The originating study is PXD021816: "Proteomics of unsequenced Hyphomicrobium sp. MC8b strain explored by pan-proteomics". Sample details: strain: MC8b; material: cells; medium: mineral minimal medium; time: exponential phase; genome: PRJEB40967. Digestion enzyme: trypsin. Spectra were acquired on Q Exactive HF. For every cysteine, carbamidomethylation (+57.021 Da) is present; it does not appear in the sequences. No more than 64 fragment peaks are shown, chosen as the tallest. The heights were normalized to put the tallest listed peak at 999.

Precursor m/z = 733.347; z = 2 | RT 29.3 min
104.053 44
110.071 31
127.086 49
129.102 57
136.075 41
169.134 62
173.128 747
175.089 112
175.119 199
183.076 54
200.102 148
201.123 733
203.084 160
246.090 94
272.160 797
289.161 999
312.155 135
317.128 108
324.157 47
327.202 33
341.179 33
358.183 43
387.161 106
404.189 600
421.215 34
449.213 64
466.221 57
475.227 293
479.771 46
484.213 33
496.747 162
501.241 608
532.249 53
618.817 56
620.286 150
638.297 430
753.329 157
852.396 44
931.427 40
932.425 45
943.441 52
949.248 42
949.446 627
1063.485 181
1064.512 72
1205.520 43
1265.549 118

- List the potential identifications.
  {"SIAMNPVDHPN(+0.98)GGR": "99%"}

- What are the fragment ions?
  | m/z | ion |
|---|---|
| 104.053 | imm(M) |
| 110.071 | imm(H) |
| 173.128 | a2 |
| 175.089 | internal-AM-CO |
| 175.119 | y1 |
| 201.123 | b2 |
| 203.084 | internal-AM |
| 246.090 | internal-MN |
| 272.160 | b3 |
| 289.161 | y3 |
| 312.155 | internal-PVD |
| 317.128 | internal-AMN |
| 387.161 | y4-NH3 |
| 404.189 | y4 |
| 449.213 | internal-PVDH |
| 466.221 | y9-H2O++ |
| 475.227 | y9++ |
| 484.213 | y5-NH3 |
| 501.241 | y5 |
| 532.249 | y10++ |
| 638.297 | y6 |
| 753.329 | y7 |
| 852.396 | y8 |
| 932.425 | y9-NH3 |
| 949.446 | y9 |
| 1063.485 | y10 |

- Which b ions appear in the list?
  b2 and b3.

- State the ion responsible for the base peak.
  mz=289.161; ion=y3; description=the last 3 residues (GGR), charge 1+

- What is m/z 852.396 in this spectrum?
  The ion y8 accounts for m/z 852.396: the last 8 residues (VDHPNGGR), charge 1+.

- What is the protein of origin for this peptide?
  Large ribosomal subunit protein uL2 (rplB, A0A1I7ND60, Hyphomicrobium facile), residues 222 to 235 (other genes whose proteins hold it: 1).